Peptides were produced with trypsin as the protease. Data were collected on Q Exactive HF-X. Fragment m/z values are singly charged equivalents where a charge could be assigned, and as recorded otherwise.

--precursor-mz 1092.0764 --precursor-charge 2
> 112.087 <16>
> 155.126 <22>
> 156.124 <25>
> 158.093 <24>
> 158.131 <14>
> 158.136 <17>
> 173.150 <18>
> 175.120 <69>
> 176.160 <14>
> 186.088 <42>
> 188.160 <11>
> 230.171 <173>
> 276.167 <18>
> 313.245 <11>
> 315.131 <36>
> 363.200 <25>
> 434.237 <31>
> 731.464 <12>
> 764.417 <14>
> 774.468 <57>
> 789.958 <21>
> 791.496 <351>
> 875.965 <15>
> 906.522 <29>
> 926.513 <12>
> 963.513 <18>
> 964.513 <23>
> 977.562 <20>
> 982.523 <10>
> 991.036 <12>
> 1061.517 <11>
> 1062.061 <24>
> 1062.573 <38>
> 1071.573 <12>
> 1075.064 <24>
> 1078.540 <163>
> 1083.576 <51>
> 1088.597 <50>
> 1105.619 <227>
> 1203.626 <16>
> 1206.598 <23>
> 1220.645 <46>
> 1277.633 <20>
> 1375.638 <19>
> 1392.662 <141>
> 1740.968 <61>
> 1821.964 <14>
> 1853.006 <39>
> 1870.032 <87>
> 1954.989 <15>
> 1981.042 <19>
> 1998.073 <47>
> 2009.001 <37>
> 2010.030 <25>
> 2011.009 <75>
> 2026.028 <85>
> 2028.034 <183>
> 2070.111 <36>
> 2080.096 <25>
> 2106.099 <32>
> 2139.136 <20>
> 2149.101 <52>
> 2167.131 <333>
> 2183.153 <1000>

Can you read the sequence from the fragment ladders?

For the precursor at m/z 1092.0764 in charge state 2+, the neutral mass is 2182.138 Da.

y ladder, starting at 19.018 for water plus a proton, read from the C-terminus:
y1 175.120: +156.102 = R
y2 276.167: +101.047 = T
y3 363.200: +87.033 = S
y4 434.237: +71.037 = A
y5 791.496: +357.259 = K(+229.16)
y6 906.522: +115.026 = D
y7 977.562: +71.040 = A
y8 1105.619: +128.057 = Q
y9 1220.645: +115.026 = D
y11 1740.968: +520.323 = a gap (could be K(+229.16) + Y, in either order)
y13 1998.073: +257.105 = a gap (could be A + W, or E + Q, in either order)
Final y -> MH+: 185.07 = a gap (could be A + N, or G + Q, in either order)

b ions read from the N-terminal end; the starting point is a proton (1.007):
b2 186.088: +185.081 = a gap (could be A + N, or G + Q, in either order)
b3 315.131: +129.043 = E
b 963.513: +648.382 = an unassigned stretch
b 1078.540: +115.027 = D
b 1206.598: +128.058 = Q
b 1277.633: +71.035 = A
b 1392.662: +115.029 = D

From b 315.131, y 1740.968 and the neutral mass: 128.05 = Q

Combined: [gap 185.081]EQ[gap 520.323]DQADK(tmt)ASTR. These steps give only the mass of each gap.

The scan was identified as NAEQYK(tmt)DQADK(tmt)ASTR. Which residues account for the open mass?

185.081: NA, 185.080 by calculation
520.323: YK(tmt), 520.321 by calculation
The whole peptide comes to 2182.138 Da, against 2182.138 measured.

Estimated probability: 0.99
Fragment matches:
* 2183.153 = p
* 791.496 = y5
* 1105.619 = y8
* 230.171 = whole tag
* 1078.540 = b7
* 1392.662 = b10
* 175.120 = y1
* 1740.968 = y11
* 774.468 = y5-NH3
* 1088.597 = y8-NH3
* 1998.073 = y13
* 1220.645 = y9
* 186.088 = b2
* 315.131 = b3
* 434.237 = y4
* 906.522 = y6
* 363.200 = y3
* 158.093 = a2
* 1206.598 = b8
* 1277.633 = b9
* 977.562 = y7
* 1375.638 = b10-NH3
* 1981.042 = y13-NH3
* 276.167 = y2
* 963.513 = b6
* 112.087 = imm R-NH3
* 1203.626 = y9-NH3
* 764.417 = int QYK(tmt)D
* 926.513 = y12-NH3^2
* 1061.517 = b7-NH3